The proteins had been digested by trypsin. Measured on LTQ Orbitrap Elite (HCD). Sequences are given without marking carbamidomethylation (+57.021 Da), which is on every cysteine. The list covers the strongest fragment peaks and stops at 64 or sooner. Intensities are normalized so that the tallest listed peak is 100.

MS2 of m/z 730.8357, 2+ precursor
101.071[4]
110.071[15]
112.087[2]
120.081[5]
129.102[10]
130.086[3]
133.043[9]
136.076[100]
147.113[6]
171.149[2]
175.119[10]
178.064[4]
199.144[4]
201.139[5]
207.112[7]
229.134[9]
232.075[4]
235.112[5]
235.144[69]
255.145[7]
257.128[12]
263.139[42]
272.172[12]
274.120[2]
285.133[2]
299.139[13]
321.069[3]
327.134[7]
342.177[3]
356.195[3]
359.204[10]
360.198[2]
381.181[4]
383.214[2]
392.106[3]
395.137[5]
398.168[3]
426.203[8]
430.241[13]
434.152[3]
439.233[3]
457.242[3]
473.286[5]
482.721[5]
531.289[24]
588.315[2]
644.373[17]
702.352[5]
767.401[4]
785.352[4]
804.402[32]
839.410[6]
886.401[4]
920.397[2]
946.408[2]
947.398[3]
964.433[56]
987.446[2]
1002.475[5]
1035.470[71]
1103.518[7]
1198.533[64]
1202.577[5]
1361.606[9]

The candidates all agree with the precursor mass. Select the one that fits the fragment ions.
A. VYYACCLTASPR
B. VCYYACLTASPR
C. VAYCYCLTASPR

It's A: VYYACCLTASPR.

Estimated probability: 99%
Peak assignments: 136.076 immonium Y; 1035.470 y9; 235.144 a2; 1198.533 y10; 964.433 y8; 263.139 b2; 804.402 y7; 531.289 y5; 644.373 y6; 299.139 internal-YY-28; 430.241 y4; 272.172 y2; 175.119 y1; 359.204 y3; 133.043 immonium C(cam); 1361.606 y11; 426.203 b3; 327.134 internal-YY; 255.145 y2-17; 482.721 y8^2; 395.137 internal-YAC; 232.075 internal-AC; 321.069 internal-CC; 392.106 internal-ACC; 398.168 internal-YYA; 342.177 y3-17; 947.398 y8-17; 434.152 internal-CCL; 274.120 internal-CL; 112.087 immonium R-17